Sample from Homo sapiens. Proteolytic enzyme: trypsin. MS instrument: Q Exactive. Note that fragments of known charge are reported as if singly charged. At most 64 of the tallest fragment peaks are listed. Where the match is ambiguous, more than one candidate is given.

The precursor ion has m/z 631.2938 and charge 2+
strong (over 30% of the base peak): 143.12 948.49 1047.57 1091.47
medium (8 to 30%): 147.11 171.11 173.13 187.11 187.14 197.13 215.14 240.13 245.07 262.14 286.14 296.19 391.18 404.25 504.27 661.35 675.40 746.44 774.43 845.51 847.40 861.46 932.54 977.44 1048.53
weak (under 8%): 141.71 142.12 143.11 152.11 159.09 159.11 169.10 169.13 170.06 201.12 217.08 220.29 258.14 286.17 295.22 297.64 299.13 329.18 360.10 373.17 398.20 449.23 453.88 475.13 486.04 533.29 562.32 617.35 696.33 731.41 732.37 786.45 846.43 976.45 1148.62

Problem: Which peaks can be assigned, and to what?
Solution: 147.11 y(1)+, 262.14 y(2)+, 391.18 y(3)+, 504.27 y(4)+, 617.35 y(5)+, 732.37 y(6)+, 847.40 y(7)+, 976.45 y(8)+, 1091.47 y(9)+, 171.11 b(2)+, 286.14 b(3)+, 373.17 y(3)-H2O+, 143.12 a(2)+, 258.14 a(3)+, 360.10 int(DED), 475.13 int(DEDD)

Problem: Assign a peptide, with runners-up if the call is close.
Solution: GIDEDDLLEDK (confidence 99%)

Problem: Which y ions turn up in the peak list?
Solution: y1, y2, y3, y4, y5, y6, y7, y8 and y9.

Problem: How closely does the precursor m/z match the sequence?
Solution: Compared with the calculated m/z (631.2933), the error amounts to +0.7 ppm.

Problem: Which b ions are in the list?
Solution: b2 and b3.

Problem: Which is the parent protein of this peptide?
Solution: Transcription initiation protein SPT3 homolog (SUPT3H, O75486), residues 113 to 123.